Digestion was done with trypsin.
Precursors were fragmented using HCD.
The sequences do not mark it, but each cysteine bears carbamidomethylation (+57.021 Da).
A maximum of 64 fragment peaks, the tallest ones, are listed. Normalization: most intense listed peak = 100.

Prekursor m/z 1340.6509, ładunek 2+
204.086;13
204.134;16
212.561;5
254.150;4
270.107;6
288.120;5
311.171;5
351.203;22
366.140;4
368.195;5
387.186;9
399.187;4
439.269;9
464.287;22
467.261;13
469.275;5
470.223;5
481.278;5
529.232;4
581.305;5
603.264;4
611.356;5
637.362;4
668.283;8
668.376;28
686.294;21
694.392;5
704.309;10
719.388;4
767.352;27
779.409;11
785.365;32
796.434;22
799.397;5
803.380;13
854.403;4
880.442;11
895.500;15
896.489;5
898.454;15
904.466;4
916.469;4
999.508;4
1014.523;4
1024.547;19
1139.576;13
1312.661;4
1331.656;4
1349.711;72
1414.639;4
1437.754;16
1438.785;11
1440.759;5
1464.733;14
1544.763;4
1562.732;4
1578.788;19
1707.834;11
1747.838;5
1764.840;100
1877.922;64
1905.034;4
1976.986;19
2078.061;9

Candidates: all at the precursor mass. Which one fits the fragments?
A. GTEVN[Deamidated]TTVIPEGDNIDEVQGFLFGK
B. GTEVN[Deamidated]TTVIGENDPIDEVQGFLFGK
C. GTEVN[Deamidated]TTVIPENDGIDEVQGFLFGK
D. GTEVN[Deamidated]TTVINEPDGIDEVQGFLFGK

Pick B, GTEVN[Deamidated]TTVIGENDPIDEVQGFLFGK. How many b and y ions does each candidate match? 19 for A, 24 for B, 19 for C and 19 for D.

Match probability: 99%
Fragment annotation: y16 at 1764.84; y12 at 1349.71; y17 at 1877.92; b8-H2O at 785.37; y6 at 668.38; y7 at 796.43; y3 at 351.20; y4 at 464.29; b7-H2O at 686.29; y9 at 1024.55; y18 at 1976.99; y14 at 1578.79; y2 at 204.13; b9-H2O at 898.45; y8 at 895.50; y13 at 1464.73; y10 at 1139.58; b8 at 803.38; y15 at 1707.83; y7-NH3 at 779.41; b7 at 704.31; b4 at 387.19; y19 at 2078.06; b3-H2O at 270.11; y5 at 611.36; y16-NH3 at 1747.84; b3 at 288.12; precursor-H2O^2 at 1331.66; b9 at 916.47; y15^2 at 854.40; b6 at 603.26